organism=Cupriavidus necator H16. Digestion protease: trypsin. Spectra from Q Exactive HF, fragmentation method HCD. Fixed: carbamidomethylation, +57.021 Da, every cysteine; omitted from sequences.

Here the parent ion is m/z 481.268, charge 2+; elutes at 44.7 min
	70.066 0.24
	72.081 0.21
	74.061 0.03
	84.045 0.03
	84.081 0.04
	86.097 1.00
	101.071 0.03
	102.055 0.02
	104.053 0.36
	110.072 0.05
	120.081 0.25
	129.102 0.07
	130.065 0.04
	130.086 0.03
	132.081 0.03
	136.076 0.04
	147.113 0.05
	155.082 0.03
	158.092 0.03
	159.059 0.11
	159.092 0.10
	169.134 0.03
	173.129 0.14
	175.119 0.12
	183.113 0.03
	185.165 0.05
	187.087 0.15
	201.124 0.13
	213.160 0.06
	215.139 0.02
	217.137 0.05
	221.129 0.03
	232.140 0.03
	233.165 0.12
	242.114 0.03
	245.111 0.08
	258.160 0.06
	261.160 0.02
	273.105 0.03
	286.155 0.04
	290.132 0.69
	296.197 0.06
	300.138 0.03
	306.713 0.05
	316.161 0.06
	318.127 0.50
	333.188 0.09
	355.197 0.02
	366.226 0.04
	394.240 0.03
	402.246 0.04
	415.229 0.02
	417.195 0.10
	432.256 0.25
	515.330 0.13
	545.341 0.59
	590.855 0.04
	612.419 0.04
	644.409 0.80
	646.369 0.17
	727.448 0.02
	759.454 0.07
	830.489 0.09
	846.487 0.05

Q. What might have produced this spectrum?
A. MWVIVTGR
Estimated probability: 99%
Next best: none close

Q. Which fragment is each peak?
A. 72.081 = V immonium; 74.061 = T immonium; 86.097 = L/I immonium; 104.053 = M immonium; 158.092 = y1-NH3; 159.092 = W immonium; 173.129 = internal-VT-CO; 175.119 = y1; 183.113 = internal-VT-H2O; 185.165 = internal-VI-CO; 201.124 = internal-VT; 213.160 = internal-VI; 232.140 = y2; 258.160 = internal-WV-CO; 286.155 = internal-WV; 290.132 = a2; 316.161 = y3-NH3; 318.127 = b2; 333.188 = y3; 415.229 = y4-NH3; 417.195 = b3; 432.256 = y4; 545.341 = y5; 644.409 = y6; 830.489 = y7

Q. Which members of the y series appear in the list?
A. y1, y2, y3, y4, y5, y6 and y7.

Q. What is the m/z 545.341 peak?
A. Ion: y5. m/z: 545.341. Corresponds to the last 5 residues (IVTGR), charge 1+.

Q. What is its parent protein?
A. DUF2314 domain-containing protein (H16_A3557, Q0K5V5), residues 68 to 75.